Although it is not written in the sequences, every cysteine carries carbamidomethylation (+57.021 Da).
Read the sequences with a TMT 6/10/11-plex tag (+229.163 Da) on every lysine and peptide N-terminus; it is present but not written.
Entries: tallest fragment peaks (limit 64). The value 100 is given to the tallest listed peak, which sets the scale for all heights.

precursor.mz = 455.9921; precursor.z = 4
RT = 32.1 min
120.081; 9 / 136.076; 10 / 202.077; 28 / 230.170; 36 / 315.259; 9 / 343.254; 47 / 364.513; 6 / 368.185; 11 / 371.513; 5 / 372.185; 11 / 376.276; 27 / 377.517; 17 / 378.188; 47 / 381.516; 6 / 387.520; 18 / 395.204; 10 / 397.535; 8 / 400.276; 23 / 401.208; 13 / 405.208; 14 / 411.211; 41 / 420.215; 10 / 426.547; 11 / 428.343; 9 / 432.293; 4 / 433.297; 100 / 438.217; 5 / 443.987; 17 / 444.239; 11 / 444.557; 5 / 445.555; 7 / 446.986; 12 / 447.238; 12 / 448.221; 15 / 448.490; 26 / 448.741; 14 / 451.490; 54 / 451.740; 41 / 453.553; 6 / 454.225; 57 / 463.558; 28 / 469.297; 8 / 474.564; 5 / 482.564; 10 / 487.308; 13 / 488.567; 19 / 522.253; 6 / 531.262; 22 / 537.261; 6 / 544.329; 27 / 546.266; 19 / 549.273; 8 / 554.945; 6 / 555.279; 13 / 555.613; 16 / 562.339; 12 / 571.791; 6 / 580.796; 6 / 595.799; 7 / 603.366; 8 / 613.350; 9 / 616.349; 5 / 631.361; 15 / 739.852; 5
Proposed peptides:
- LGSGSVAFSSVEGK, carrying a calcium ion in place of two protons (+37.947 Da) at an undetermined site, probability 0.90
What each peak is: immonium F 120.081, whole tag 230.170, a1+ 315.259, b1+ 343.254, y1+ 376.276, b2+ 400.276, y2+ 433.297, precursor-H2O++++ 451.490, precursor-NH3++++ 451.740, b3-H2O+ 469.297, b3+ 487.308, y8-H2O++ 537.261, b4+ 544.329, y8++ 546.266, y9++ 595.799, a5+ 603.366, b5-H2O+ 613.350, b5+ 631.361, y13++ 739.852

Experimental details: Species sampled: Chryseobacterium sp. P567. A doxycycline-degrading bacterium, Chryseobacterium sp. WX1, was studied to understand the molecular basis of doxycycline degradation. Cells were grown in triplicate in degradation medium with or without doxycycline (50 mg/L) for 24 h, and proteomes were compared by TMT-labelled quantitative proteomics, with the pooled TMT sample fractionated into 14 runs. Conditions of this sample: strain: WX1; material: cells; time: 24 h; medium: doxycycline degradation medium. The peptides result from digestion with trypsin. Tandem mass spectra were obtained on Orbitrap Exploris 480 by means of HCD fragmentation.